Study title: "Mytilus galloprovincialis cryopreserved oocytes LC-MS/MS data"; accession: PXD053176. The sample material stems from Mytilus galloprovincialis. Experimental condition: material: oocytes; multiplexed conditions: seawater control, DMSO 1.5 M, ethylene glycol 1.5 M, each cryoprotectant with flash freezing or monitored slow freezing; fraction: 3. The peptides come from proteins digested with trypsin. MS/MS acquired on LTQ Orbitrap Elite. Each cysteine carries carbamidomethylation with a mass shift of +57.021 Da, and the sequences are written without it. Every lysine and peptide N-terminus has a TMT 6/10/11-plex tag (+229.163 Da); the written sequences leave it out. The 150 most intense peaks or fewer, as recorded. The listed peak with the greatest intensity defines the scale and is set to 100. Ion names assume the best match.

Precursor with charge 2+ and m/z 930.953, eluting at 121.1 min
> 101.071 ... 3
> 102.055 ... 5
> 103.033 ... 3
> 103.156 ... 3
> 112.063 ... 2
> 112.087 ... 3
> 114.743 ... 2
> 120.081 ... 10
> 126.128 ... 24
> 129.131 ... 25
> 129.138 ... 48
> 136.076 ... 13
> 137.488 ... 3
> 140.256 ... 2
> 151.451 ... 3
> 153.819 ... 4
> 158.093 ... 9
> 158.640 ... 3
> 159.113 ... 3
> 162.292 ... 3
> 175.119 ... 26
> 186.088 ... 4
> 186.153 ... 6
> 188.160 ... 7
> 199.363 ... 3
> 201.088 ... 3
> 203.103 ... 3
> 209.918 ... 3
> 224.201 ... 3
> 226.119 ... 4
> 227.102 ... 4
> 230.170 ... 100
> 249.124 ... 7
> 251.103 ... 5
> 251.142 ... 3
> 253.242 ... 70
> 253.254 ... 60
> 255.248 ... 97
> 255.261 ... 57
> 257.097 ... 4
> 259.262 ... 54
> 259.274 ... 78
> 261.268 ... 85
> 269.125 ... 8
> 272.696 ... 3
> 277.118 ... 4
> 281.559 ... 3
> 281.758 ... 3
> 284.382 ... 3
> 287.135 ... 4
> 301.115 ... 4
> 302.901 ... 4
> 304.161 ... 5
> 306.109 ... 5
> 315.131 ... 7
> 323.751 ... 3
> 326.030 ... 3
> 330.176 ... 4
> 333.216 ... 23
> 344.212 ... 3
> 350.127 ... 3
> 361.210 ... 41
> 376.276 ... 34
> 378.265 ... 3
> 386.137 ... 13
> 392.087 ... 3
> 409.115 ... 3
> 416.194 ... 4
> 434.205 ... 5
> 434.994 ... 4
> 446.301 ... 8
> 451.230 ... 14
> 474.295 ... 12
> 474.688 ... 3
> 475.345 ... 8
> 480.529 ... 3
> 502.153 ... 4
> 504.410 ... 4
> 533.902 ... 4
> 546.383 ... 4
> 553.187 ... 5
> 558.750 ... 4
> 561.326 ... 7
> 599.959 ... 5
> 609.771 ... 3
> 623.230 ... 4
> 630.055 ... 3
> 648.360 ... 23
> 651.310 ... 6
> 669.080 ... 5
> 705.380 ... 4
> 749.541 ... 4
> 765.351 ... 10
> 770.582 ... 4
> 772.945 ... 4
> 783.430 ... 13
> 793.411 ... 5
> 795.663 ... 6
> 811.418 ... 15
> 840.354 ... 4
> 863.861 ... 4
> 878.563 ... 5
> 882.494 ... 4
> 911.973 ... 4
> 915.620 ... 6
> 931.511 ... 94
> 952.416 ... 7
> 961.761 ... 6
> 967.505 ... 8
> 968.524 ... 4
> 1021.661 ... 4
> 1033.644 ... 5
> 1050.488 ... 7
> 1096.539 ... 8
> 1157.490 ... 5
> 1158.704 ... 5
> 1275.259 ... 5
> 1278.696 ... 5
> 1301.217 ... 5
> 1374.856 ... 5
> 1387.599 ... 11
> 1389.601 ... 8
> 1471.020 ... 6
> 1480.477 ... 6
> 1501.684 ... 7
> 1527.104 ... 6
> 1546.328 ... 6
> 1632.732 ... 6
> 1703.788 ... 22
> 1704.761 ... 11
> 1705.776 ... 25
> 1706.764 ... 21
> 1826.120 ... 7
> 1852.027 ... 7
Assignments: 175.12 [y1 +R], 304.16 [y2 +E], 451.23 [y3 +F], 651.31 [y5 +AE], 765.35 [y6 +N], 1050.49 [y9 +VGE], 1387.60 [y12 +SSY], 361.21 [b1 +M], 474.30 [b2 +I], 561.33 [b3 +S], 648.36 [b4 +S], 811.42 [b5 +Y], 967.51 [b7 +VG], 1096.54 [b8 +E], 158.09 [y1-NH3], 287.14 [y2-NH3], 434.21 [y3-NH3], 793.41 [b5-H2O], 333.22 [a1], 446.30 [a2], 783.43 [a5], 301.12 [GEN internal], 315.13 [ENA internal], 102.06 [imm(E)], 112.09 [imm(R-NH3)], 120.08 [imm(F)], 136.08 [imm(Y)], 230.17 [cleaved tag], 126.13 [reporter ion], 129.13 [reporter ion], 129.14 [reporter ion]
Peptide: MISSYVGENAEFER
Probability: 0.99
Other contenders: none
PTMs: only the fixed ones; Formula: C78[13C]4H126N19[15N]O27S; Calculated mass: 1859.8927 Da; Share of listed intensity explained: 31%